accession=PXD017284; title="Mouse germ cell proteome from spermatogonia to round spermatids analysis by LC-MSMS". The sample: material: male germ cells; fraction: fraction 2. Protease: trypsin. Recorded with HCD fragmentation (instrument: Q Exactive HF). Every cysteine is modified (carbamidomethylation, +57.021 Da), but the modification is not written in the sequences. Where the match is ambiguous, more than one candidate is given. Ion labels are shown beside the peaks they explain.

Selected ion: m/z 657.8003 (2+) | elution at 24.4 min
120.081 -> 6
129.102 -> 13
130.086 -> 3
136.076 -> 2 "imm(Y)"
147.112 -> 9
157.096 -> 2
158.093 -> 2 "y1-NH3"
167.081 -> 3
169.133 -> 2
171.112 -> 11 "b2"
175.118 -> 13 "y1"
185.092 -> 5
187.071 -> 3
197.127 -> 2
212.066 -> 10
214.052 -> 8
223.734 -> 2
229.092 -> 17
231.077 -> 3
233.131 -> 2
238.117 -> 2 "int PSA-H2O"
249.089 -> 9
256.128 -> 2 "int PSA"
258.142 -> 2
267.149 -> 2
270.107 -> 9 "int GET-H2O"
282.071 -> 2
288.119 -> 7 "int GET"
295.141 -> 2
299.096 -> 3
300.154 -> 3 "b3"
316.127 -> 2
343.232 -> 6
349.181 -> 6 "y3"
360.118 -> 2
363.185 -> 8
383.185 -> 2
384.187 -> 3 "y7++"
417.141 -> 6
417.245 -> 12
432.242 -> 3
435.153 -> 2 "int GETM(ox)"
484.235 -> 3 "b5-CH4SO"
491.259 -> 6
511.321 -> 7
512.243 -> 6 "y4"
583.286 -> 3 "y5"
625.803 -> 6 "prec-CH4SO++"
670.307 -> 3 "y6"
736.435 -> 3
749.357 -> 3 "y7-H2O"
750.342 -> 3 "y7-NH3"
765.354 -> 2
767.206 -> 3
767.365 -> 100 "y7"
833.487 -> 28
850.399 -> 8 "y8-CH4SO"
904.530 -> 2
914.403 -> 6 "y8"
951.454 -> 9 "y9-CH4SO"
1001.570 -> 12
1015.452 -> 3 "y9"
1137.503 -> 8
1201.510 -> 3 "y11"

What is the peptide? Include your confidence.
IGETM(ox)PSAYSSR
Chance of being right: 99%